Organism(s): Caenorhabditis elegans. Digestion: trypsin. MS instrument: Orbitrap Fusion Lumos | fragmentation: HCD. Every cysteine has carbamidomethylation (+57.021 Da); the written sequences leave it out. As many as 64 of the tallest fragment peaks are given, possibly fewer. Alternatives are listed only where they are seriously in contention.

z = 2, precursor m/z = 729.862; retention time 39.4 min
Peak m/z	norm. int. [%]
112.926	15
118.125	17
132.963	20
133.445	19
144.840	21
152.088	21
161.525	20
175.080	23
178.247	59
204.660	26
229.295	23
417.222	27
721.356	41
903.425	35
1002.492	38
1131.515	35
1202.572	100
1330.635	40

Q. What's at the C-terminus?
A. Arginine, R.

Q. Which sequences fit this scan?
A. {"KQAEVDLEEANGR": "very strong, 99%"}

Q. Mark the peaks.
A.
mz,ion
417.222,y4
903.425,y8
1002.492,y9
1202.572,y11
1330.635,y12
721.356,precursor-NH3^2

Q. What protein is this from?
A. Paramyosin (unc-15, P10567), residues 628 to 640.